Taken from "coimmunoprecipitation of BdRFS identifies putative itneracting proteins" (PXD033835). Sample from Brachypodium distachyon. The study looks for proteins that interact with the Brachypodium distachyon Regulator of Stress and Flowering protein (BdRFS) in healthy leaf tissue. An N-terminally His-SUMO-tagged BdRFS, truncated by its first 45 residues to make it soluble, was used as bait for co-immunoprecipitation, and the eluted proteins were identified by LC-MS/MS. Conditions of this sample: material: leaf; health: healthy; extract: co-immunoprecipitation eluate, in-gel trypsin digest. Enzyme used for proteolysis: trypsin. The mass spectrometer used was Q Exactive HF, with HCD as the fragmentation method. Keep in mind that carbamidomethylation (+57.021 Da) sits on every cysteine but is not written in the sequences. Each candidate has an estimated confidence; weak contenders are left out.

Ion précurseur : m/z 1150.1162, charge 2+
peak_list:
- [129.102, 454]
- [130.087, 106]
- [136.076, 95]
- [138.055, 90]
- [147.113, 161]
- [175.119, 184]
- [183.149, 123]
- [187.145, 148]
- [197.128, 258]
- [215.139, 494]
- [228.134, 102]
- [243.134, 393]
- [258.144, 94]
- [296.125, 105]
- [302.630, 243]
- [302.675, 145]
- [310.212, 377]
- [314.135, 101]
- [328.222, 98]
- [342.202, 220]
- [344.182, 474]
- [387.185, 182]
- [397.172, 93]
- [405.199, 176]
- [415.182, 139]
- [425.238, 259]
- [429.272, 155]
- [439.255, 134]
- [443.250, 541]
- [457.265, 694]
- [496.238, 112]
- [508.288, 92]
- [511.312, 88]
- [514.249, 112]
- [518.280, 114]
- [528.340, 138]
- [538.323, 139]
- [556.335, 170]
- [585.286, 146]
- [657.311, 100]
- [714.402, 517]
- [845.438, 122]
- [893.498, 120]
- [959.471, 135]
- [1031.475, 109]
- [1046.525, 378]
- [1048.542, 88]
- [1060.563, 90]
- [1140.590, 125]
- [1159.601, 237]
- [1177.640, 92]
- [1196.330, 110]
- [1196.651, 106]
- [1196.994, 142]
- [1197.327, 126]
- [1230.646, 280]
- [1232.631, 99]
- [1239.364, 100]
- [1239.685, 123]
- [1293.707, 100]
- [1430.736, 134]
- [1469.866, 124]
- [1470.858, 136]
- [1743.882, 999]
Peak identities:
147.113	y1 +K
405.199	y3 +EE
518.280	y4 +I
714.402	y6 +PV
845.438	y7 +M
959.471	y8 +N
1046.525	y9 +S
1159.601	y10 +L
1230.646	y11 +A
1430.736	y13 +TV
1743.882	y16 +PSE
215.139	b2 +IT
328.222	b3 +L
457.265	b4 +E
556.335	b5 +V
129.102	y1-H2O
130.087	y1-NH3
258.144	y2-H2O
387.185	y3-H2O
197.128	b2-H2O
310.212	b3-H2O
439.255	b4-H2O
538.323	b5-H2O
187.145	a2
429.272	a4
528.340	a5
243.134	internal LE
296.125	internal PSE-H2O
314.135	internal PSE
342.202	internal LEV
344.182	internal TLE
415.182	internal PSET
443.250	internal TLEV
514.249	internal PSETV
585.286	internal PSETVA
Call: ITLEVPSETVALSNMPVIEEK
Estimated probability: 0.99
Protein match: Aminopeptidase (LOC100827486, I1HYR8)
Precursor neutral mass: 2298.218 Da
Order not shown by the fragments: I1-T2, P6-E8, T9-V10, P16-V17